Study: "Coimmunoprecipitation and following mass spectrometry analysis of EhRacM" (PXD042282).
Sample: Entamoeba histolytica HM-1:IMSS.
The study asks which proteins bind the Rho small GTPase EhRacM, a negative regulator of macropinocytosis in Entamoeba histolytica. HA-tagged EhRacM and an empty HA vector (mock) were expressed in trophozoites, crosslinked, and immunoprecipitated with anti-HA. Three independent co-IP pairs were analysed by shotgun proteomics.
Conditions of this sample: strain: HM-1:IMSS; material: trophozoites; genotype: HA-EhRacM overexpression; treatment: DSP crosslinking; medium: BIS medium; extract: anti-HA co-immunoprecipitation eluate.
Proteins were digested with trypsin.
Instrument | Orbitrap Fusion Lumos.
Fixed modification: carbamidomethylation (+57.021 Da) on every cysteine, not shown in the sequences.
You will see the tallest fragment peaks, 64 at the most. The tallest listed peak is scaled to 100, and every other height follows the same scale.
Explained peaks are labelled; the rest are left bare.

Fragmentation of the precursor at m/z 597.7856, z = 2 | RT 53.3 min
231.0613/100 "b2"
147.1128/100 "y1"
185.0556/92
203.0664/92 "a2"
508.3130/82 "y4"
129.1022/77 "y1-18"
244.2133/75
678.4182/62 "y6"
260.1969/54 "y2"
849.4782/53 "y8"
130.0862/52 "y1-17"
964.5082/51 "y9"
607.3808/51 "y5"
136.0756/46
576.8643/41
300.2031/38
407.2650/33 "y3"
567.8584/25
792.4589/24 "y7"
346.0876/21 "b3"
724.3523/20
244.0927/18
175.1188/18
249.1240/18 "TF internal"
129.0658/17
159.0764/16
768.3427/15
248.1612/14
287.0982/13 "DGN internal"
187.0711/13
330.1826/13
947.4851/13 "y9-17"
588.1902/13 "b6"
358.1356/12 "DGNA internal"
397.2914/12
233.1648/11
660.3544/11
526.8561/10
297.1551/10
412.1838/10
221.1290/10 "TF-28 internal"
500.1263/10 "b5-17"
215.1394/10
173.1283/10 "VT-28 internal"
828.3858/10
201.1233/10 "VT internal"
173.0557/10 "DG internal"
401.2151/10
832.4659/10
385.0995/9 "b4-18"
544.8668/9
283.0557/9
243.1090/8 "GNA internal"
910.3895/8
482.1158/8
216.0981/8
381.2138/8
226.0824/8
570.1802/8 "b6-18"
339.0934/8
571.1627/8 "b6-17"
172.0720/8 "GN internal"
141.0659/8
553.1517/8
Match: DDDGNAVTFIK
Est. probability: 0.99
Mods: none; Formula: C51H79N13O20; Theoretical neutral mass: 1193.5564 Da; Precursor mass error: +0.2 ppm; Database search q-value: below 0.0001; Protein's organism: Entamoeba histolytica; Order not shown by the fragments: none